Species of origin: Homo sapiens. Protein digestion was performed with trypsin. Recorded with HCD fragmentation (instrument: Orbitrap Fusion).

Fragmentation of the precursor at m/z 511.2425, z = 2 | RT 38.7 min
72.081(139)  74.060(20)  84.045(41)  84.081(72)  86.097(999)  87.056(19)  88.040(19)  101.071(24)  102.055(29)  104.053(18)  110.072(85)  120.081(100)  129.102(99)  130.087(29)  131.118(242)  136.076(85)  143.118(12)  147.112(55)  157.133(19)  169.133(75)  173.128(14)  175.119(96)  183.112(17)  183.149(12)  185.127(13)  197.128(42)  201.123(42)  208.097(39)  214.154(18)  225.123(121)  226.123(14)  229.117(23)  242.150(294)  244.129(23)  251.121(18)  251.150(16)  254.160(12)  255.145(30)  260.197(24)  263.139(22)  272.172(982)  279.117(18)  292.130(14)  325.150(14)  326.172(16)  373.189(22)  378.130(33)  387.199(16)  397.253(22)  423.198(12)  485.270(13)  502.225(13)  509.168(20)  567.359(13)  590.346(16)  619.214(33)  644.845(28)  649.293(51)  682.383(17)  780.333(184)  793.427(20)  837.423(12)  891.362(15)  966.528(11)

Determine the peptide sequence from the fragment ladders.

Converting the precursor at m/z 511.2425 (2+) to neutral mass gives 1020.470 Da.

Reading the y ions from the C-terminus, with water plus a proton (19.018) as the start:
y1 175.119: +156.101 = R
y2 272.172: +97.053 = P
y3 387.199: +115.027 = D
y4 502.225: +115.026 = D
y5 649.293: +147.068 = F
y6 780.333: +131.040 = M
MH+ - last y ion: 241.14 = a gap that may be L/I + Q (this step gives no order)

b series, N-terminal end first, starting from the mass of a proton (1.007):
b2 242.150: +241.143 = a gap that may be L/I + Q (this step gives no order)
b3 373.189: +131.039 = M

That gives [241.143]MFDDPR; these steps do not settle the rest.

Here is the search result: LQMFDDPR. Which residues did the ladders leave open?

Gap 241.143 -> LQ (241.143)
Peptide mass: 1020.470 Da (calculated).

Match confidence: confident
Peak labels:
Q-NH3 immonium: 84.045
L/I immonium: 86.097
D immonium: 88.040
Q immonium: 101.071
M immonium: 104.053
F immonium: 120.081
y1: 175.119
a2: 214.154
b2-NH3: 225.123
b2: 242.150
internal MF-CO: 251.121
y2-H2O: 254.160
y2-NH3: 255.145
y2: 272.172
internal MF: 279.117
y5^2: 325.150
b3: 373.189
internal FDD: 378.130
y3: 387.199
y4: 502.225
internal MFDD: 509.168
y5: 649.293
y6: 780.333
y7-NH3: 891.362